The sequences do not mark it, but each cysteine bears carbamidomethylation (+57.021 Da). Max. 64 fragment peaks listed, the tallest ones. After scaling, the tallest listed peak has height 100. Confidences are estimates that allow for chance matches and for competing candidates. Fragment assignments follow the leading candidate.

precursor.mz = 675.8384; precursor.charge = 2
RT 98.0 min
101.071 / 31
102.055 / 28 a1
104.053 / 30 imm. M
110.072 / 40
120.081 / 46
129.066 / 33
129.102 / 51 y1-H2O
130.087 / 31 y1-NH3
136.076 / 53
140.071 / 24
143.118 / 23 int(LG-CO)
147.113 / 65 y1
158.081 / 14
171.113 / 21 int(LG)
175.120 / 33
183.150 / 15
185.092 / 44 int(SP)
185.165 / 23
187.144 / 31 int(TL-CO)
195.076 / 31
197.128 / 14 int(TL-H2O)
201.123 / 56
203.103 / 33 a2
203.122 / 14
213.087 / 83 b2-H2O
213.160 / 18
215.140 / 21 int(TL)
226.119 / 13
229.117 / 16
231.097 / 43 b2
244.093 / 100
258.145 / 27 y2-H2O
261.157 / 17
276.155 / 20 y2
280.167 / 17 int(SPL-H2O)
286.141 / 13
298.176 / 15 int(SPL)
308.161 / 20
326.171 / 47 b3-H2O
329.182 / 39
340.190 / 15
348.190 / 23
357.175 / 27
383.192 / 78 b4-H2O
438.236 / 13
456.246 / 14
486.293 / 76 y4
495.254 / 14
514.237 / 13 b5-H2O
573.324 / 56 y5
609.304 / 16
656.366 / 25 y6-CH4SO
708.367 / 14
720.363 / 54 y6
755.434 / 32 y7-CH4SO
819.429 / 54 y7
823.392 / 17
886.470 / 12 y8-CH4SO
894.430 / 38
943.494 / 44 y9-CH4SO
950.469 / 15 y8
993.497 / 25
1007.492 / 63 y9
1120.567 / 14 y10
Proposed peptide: ETLGMVM[+15.9949]SPLEK [99%]
Monoisotopic mass: 1349.6571 Da
Mass error: +3.8 ppm
Bond coverage: 9 of 11
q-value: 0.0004
Species: Caenorhabditis elegans
Observed mass: 1349.662 Da
Residues the ladder does not order: E1-T2, P9-L10

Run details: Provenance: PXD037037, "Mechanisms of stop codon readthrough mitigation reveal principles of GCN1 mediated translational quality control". The study's record names Caenorhabditis elegans and Homo sapiens. The protease here was trypsin. Measured on Q Exactive HF (HCD).